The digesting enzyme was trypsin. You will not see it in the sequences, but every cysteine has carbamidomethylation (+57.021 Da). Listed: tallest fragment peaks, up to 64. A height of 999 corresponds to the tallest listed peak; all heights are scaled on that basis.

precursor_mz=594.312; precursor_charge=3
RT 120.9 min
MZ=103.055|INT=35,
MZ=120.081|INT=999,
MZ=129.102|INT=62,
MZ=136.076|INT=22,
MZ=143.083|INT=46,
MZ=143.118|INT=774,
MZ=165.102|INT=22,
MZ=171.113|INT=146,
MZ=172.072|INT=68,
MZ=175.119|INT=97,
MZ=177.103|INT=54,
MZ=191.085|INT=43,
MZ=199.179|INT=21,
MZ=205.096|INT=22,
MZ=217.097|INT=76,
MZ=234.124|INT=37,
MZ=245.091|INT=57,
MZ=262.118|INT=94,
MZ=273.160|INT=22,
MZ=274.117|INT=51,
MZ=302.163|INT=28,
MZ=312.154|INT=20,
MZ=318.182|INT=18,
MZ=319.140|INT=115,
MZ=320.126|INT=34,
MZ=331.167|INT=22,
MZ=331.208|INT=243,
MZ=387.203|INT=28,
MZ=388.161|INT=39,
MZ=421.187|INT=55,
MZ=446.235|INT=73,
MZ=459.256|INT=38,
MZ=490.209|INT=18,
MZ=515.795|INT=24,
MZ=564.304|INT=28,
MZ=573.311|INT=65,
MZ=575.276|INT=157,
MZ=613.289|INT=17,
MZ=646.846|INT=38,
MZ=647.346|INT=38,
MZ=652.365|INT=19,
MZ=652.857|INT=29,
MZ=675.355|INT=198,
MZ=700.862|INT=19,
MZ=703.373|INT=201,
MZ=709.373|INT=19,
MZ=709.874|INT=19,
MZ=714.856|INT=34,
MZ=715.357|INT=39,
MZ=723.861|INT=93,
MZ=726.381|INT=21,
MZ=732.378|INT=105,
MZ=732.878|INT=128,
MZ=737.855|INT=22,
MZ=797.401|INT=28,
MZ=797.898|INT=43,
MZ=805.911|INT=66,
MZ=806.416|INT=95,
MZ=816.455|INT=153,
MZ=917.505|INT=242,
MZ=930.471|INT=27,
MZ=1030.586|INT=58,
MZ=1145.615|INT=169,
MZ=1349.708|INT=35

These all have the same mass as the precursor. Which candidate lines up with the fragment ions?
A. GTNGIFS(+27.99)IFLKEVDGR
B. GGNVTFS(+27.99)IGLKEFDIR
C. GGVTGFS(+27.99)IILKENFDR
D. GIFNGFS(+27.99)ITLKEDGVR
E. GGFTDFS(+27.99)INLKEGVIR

Candidate D.

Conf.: 90%
Ions assigned: y1+ 175.119, y3+ 331.208, y4+ 446.235, y5+ 575.276, y6+ 703.373, y7+ 816.455, y8+ 917.505, y8++ 459.256, y9+ 1030.586, y9++ 515.795, y10+ 1145.615, y10++ 573.311, y11++ 646.846, y12+ 1349.708, y12++ 675.355, y13++ 732.378, y14++ 805.911, b2+ 171.113, b3+ 318.182, y10-H2O++ 564.304, y13-NH3++ 723.861, y14-NH3++ 797.401, a2+ 143.118, internal-NG 172.072, internal-GF-CO 177.103, internal-GF 205.096, internal-FN-CO 234.124, internal-FN 262.118, internal-FNG 319.140, internal-GFS(+27.99) 320.126, imm(F) 120.081, y11++ isotope 647.346, y13++ isotope 732.878, y14-NH3++ isotope 797.898, y14++ isotope 806.416